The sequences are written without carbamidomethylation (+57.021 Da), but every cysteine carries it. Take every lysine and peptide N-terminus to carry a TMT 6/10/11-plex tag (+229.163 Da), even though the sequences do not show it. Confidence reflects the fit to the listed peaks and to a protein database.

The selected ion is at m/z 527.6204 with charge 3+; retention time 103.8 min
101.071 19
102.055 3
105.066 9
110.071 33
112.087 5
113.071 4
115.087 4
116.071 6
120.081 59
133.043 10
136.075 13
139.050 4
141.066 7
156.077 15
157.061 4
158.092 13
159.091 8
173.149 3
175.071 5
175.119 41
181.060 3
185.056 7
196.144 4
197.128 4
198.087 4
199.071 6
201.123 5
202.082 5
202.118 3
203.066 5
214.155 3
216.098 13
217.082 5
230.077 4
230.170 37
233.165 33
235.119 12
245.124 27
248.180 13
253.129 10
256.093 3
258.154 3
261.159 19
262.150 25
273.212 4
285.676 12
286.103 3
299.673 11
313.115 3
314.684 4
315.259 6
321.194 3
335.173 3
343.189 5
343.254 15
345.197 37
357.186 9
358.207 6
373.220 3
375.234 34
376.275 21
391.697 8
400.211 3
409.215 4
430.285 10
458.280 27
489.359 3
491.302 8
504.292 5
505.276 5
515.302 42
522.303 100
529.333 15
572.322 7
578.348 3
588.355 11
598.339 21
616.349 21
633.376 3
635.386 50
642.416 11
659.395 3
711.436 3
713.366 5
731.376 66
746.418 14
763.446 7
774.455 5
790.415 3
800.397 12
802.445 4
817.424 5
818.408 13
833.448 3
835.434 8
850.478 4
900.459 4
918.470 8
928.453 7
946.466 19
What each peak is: 175.119: y1, 262.150: y2, 375.234: y3, 522.303: y4, 635.386: y5, 763.446: y6, 850.478: y7, 345.197: b1, 458.280: b2, 515.302: b3, 616.349: b4, 731.376: b5, 818.408: b6, 946.466: b7, 158.092: y1-NH3, 245.124: y2-NH3, 358.207: y3-NH3, 504.292: y4-H2O, 505.276: y4-NH3, 746.418: y6-NH3, 373.220: y6-H2O^2, 833.448: y7-NH3, 598.339: b4-H2O, 713.366: b5-H2O, 800.397: b6-H2O, 928.453: b7-H2O, 430.285: a2, 588.355: a4, 790.415: a6, 918.470: a7, 175.071: DS-CO internal, 185.056: DS-H2O internal, 198.087: SQ-H2O internal, 199.071: TD-H2O internal, 201.123: IS internal, 203.066: DS internal, 216.098: SQ internal, 217.082: TD internal, 233.165: IF-CO internal, 261.159: IF internal, 101.071: imm Q, 112.087: imm R-NH3, 120.081: imm F, 230.170: whole tag
Interpretation: DLGTDSQIFISR (prob. 0.99)
Molecular formula: C66[13C]4H114N17[15N]O23 | Calculated mass: 1579.8409 Da | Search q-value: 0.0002 | Species: Mus musculus | Measured neutral mass: 1579.839 Da

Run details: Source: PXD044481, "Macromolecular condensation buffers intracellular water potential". The sample was prepared from Mus musculus. Sample conditions: material: primary lung fibroblasts; tmt channels: control, hypoosmotic, hyperosmotic, low temperature, high temperature (duplicates) mixed in one run. Protein digestion was performed with trypsin. MS2 spectra: HCD, acquired on Q Exactive.